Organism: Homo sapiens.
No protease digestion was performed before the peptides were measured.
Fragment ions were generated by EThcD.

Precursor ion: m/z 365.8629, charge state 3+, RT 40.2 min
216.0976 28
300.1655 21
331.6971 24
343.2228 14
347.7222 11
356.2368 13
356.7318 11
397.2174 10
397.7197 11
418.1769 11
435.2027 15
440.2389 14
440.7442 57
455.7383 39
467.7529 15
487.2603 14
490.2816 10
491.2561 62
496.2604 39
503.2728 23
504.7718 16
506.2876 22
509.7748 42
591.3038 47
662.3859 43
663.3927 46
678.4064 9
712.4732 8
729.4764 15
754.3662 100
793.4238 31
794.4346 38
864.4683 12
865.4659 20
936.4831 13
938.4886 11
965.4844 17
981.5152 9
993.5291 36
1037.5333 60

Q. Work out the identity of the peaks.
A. y5 678.4064, y7++ +AM 440.7442, y8++ +Q 504.7718, z3 +RAL 343.2228, z4 +Y 506.2876, z5 +R 662.3859, z5++ 331.6971, z6 +M 793.4238, z6++ 397.2174, z7 +A 864.4683, b2 +SQ 216.0976, b4 +AM 418.1769, c4 435.2027, c5 +R 591.3038, c6 +Y 754.3662, c7++ +R 455.7383, c8 +A 981.5152, c8++ 491.2561, y8-NH3++ 496.2604, z5+H 663.3927, z6+H 794.4346, z8+H 993.5291

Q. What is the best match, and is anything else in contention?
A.
1. SQAMRYRAL, near certain, 99%

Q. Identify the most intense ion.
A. Ion c6 is the peak at m/z 754.3662: the first 6 residues (SQAMRY), charge 1+.

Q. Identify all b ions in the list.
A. b2 and b4.

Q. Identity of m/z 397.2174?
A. The m/z 397.2174 peak is z6++, meaning the last 6 residues (MRYRAL), charge 2+.